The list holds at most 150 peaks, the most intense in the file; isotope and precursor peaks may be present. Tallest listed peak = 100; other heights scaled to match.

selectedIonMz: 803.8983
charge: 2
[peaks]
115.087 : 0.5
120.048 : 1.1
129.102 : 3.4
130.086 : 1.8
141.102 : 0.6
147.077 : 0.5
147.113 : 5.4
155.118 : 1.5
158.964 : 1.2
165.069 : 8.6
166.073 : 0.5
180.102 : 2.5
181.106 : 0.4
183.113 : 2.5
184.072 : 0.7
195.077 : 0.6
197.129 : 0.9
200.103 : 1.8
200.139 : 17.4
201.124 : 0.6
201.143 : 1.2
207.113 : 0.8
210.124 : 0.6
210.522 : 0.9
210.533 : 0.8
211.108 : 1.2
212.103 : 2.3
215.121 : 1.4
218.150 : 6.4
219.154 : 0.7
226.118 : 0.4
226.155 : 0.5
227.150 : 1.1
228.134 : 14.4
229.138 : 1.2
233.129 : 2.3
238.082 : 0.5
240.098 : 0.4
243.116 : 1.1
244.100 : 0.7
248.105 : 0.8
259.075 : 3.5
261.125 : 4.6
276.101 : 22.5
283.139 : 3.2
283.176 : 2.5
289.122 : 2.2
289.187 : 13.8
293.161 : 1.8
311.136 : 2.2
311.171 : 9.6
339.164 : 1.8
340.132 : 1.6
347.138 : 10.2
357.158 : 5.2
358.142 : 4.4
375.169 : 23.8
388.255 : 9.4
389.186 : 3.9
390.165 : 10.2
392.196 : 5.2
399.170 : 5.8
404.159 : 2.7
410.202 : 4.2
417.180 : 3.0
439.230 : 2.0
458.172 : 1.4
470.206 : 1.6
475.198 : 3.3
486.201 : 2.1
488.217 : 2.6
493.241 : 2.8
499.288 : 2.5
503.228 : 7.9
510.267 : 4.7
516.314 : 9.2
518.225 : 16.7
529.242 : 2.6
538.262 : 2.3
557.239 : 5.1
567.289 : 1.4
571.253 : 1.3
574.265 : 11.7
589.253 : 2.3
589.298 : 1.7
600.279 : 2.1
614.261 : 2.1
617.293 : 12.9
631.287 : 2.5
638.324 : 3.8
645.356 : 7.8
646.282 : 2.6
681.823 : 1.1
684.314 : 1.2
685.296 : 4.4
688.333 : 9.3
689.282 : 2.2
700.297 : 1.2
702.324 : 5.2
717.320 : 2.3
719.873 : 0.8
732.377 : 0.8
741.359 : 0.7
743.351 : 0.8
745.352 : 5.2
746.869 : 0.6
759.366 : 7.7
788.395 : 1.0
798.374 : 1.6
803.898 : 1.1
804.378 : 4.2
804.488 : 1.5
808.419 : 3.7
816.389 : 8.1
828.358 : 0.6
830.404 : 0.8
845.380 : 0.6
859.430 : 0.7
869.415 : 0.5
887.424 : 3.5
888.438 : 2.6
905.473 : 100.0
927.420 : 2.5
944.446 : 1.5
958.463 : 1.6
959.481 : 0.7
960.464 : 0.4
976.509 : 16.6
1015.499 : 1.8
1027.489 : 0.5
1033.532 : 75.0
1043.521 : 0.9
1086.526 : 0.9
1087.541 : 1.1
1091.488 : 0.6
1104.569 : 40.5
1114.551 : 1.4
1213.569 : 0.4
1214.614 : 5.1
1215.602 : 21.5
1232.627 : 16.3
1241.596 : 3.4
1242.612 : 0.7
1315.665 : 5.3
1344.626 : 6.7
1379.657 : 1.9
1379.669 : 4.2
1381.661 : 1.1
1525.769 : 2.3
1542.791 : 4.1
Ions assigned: 905.473 (y8+); 1033.532 (y10+); 1104.569 (y11+); 375.169 (b3+); 276.101 (internal M(ox)Q); 1215.602 (y12-NH3+); 200.139 (a2+); 518.225 (internal PYEQ); 976.509 (y9+); 1232.627 (y12+); 228.134 (b2+); 289.187 (y3+); 617.293 (internal PYEQV); 574.265 (b5+); 347.138 (internal M(ox)QA); 390.165 (internal PYE); 311.171 (b3-CH4SO+); 388.255 (y4+); 688.333 (internal PYEQVA); 516.314 (y5+); 503.228 (b4+); 645.356 (y6+); 218.150 (y2+); 147.113 (y1+); 1315.665 (y13-CH4SO+); 357.158 (b3-H2O+); 702.324 (b7+); 1214.614 (y12-H2O+); 557.239 (b5-NH3+); 510.267 (b5-CH4SO+); 261.125 (internal LM(ox)); 358.142 (b3-NH3+); 685.296 (b7-NH3+); 389.186 (internal LM(ox)Q); 638.324 (b7-CH4SO+); 808.419 (y7+); 129.102 (y1-H2O+); 404.159 (internal M(ox)QAG); 888.438 (y8-NH3+); 499.288 (y5-NH3+); 631.287 (b6+); 486.201 (b4-NH3+); 614.261 (b6-NH3+); 439.230 (b4-CH4SO+); 1379.657 (y13+); 130.086 (y1-NH3+); 200.103 (internal QA); 567.289 (b6-CH4SO+); 201.143 (a2+ 13C); 229.138 (b2+ 13C); 211.108 (b2-NH3+); 684.314 (b7-H2O+); 1087.541 (y11-NH3+); 803.898 (precursor++); 681.823 (y13-NH3++); 248.105 (internal M(ox)Q-CO); 219.154 (y2+ 13C); 959.481 (y9-NH3+); 201.124 (y2-NH3+); 1091.488 (b10+); 210.124 (b2-H2O+); 1027.489 (b10-CH4SO+); 226.118 (internal GAP)
Suggested sequence: NLM(ox)QAGAPYEQVAAK
ID confidence: very strong, 99%
Precursor mass error: -0.0 ppm
Matched intensity: 77%
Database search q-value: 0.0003
Protein match: Putative iron/lead transporter (NVIE_013460, A0A060HJ83)
Species: Nitrososphaera viennensis
Precursor neutral mass: 1605.782 Da

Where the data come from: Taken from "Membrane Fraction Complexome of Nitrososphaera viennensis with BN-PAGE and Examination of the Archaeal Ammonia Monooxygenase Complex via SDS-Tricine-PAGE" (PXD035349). Organism(s): Nitrososphaera viennensis EN76. Recorded for this sample: strain: EN76; material: membrane fraction; medium: freshwater medium with ammonium chloride and pyruvate; setting: continuous bioreactor culture; extract: n-dodecyl-beta-D-maltoside solubilised membrane proteins, gel bands. Digestion enzyme: trypsin. Instrument: Q Exactive HF. The peak lists were processed by MaxQuant, which moves fragments of known charge to their 1+ m/z.